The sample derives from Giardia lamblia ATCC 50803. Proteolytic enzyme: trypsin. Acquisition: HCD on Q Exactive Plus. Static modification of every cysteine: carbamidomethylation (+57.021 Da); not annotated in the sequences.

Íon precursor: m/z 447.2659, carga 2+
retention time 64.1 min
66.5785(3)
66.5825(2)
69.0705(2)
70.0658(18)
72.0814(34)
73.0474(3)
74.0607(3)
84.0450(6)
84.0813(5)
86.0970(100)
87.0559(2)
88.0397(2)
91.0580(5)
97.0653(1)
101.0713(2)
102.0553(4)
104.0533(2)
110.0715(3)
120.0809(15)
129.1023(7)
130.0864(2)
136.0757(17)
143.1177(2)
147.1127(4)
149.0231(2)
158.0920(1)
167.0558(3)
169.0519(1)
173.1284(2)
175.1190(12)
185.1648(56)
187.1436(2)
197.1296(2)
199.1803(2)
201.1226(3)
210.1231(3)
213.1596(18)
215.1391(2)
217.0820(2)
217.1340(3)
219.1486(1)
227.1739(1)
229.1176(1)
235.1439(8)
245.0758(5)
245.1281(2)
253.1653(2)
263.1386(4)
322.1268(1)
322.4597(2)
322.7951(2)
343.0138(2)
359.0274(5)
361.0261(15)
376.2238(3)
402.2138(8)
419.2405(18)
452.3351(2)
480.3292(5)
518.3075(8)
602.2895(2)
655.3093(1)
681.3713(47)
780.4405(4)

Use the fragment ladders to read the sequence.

The 2+ precursor at m/z 447.2659 corresponds to a neutral mass of 892.517 Da.

y ladder from the C-terminus, baseline water + proton = 19.018:
y1 175.1190: +156.1012 = R
y3 419.2405: +244.1215 = possibly F + P, or L/I + M
y4 518.3075: +99.0670 = V
y5 681.3713: +163.0638 = Y
y6 780.4405: +99.0692 = V
From: last y ion; to: whole peptide (MH+); difference: 113.08 = L/I

b series (read from the N-terminus; start 1.007, a proton):
b2 213.1596: +212.1523 = possibly L/I + V
b3 376.2238: +163.0642 = Y

The steps fix LVYV{244.1215}R, where a mass stands for residues that they leave open. Read L as L or I.

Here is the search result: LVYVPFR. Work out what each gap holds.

244.1215 Da is PF, whose residues add up to 244.121.
Calculated mass 892.517 Da; observed 892.517 Da.

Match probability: 0.95
Ions assigned: 70.0658: immonium P | 72.0814: immonium V | 86.0970: immonium L/I | 120.0809: immonium F | 136.0757: immonium Y | 158.0920: y1-NH3 | 175.1190: y1 | 185.1648: a2 | 197.1296: internal VP | 213.1596: b2 | 217.1340: internal PF-CO | 235.1439: internal VY-CO | 245.1281: internal PF | 263.1386: internal VY | 376.2238: b3 | 402.2138: y3-NH3 | 419.2405: y3 | 518.3075: y4 | 681.3713: y5 | 780.4405: y6